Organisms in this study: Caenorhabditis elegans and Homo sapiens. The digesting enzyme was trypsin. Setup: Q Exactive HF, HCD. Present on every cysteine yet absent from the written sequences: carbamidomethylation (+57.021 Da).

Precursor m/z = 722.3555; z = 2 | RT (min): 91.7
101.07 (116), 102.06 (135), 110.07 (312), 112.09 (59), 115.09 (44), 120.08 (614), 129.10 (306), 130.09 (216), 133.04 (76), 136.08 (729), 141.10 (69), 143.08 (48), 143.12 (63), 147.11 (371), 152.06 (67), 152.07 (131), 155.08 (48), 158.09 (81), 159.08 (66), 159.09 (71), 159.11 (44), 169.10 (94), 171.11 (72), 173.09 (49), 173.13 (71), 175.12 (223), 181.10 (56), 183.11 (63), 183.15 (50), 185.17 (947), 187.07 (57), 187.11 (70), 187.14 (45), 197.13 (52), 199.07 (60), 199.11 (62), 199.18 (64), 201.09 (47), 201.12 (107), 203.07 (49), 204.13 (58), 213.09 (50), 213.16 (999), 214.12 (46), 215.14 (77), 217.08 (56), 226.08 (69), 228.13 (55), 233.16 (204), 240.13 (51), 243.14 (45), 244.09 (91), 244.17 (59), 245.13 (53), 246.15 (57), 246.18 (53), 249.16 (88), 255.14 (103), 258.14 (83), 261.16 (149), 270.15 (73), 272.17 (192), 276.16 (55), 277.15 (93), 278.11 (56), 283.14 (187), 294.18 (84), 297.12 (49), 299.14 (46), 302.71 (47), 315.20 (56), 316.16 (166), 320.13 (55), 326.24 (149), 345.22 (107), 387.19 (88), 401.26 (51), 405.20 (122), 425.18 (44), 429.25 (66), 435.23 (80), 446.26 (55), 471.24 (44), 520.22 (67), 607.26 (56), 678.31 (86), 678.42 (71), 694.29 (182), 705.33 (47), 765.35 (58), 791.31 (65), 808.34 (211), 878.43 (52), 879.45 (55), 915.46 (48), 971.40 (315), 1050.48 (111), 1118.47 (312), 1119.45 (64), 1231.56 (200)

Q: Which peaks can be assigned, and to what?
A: y1 = 147.11; y2 = 276.16; y3 = 405.20; y4 = 520.22; y5 = 607.26; y6 = 694.29; y7 = 808.34; y8 = 971.40; y9 = 1118.47; y10 = 1231.56; b2 = 213.16; b3 = 326.24; y1-H2O = 129.10; y1-NH3 = 130.09; y2-H2O = 258.14; y3-H2O = 387.19; y7-NH3 = 791.31; a2 = 185.17; int(SD) = 203.07; int(IF-CO) = 233.16; int(IF) = 261.16; int(YN) = 278.11; int(FYN) = 425.18; E immonium = 102.06; F immonium = 120.08; Y immonium = 136.08

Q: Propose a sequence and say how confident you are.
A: IVIFYNSSDEEK (firm, 99%)

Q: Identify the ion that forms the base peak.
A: That's b2 at m/z 213.16, in other words the first 2 residues (IV), charge 1+.

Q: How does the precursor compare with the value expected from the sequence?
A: The error is +2.4 ppm relative to the theoretical m/z of 722.3537.

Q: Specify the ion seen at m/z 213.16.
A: m/z 213.16 corresponds to b2, i.e. the first 2 residues (IV), charge 1+.

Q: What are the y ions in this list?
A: y1, y2, y3, y4, y5, y6, y7, y8, y9 and y10.